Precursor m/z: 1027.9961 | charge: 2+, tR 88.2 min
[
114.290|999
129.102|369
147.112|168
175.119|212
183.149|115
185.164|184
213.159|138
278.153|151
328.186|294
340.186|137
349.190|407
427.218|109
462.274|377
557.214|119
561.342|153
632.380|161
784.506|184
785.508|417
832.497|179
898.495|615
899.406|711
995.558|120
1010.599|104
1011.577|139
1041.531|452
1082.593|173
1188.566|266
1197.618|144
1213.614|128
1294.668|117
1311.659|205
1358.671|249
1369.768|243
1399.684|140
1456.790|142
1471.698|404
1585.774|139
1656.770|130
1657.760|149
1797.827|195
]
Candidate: VLDAGQC(+57.02)NDSYSLAVIAMK - secure
Elemental formula: C87H143N23O30S2
Calculated mass: 2053.9813 Da
Intensity explained: 40%
Source protein: Hydroxylamine reductase (hcp, A0A6N2UY24)
Residues: 452-470
Organism: Bacteroides intestinalis
Precursor neutral mass: 2053.978 Da
Peak labels:
  147.11 y1
  278.15 y2
  349.19 y3
  462.27 y4
  561.34 y5
  632.38 y6
  832.50 y8
  995.56 y9
  1082.59 y10
  1197.62 y11
  1311.66 y12
  1471.70 y13
  1656.77 y15
  213.16 b2
  328.19 b3
  129.10 y1-H2O
  185.16 a2
  1657.76 y15 isotope

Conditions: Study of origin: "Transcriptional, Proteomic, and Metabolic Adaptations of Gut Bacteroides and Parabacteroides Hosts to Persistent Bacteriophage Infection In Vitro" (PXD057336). Proteolysis: trypsin. Peptides were fragmented with HCD and the spectra were recorded on Orbitrap Exploris 480.